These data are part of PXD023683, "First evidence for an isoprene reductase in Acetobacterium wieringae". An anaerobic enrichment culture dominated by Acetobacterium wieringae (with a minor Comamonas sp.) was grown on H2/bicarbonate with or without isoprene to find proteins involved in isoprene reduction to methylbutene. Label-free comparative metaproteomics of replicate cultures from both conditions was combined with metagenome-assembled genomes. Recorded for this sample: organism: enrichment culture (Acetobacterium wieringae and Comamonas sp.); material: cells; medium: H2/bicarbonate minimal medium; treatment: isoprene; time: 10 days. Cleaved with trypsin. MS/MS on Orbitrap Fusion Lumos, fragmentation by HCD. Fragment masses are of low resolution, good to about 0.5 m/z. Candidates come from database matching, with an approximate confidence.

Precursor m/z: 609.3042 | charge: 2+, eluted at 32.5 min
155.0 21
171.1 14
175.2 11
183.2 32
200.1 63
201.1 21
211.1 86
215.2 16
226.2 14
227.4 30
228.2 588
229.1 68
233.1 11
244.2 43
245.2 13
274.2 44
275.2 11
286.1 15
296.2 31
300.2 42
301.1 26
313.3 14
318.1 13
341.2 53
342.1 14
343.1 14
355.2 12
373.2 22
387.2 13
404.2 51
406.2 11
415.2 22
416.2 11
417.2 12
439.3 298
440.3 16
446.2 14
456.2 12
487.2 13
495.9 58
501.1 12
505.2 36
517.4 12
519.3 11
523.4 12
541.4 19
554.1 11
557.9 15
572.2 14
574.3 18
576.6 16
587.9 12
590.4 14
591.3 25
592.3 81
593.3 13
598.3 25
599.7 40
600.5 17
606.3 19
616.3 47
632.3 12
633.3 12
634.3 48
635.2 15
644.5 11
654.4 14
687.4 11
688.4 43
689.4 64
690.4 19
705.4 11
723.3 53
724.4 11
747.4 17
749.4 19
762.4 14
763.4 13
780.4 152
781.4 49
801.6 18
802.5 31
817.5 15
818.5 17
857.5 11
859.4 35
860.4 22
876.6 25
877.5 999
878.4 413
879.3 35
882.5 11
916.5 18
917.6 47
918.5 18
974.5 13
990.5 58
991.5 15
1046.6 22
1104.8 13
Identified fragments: 244.2 is y(2) +PK; 404.2 is y(3) +C(cam); 505.2 is y(4) +T; 592.3 is y(5) +S; 723.3 is y(6) +M; 780.4 is y(7) +G; 877.5 is y(8) +P; 439.3 is y(8)^2; 990.5 is y(9) +I; 495.9 is y(9)^2; 228.2 is b(2) +LN; 341.2 is b(3) +I; 859.4 is y(8)-H2O; 211.1 is b(2)-NH3; 200.1 is a(2); 593.3 is y(5) M+1; 724.4 is y(6) M+1; 781.4 is y(7) M+1; 878.4 is y(8) M+1; 991.5 is y(9) M+1
Candidates, best first:
1. LNIPGMSTC(cam)PK [0.99]
Mods: carbamidomethylation on C9 | Calculated monoisotopic mass: 1216.5944 Da | Bond coverage: 8 of 10 | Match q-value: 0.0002 | Stretches of unproven order: L1-N2, P10-K11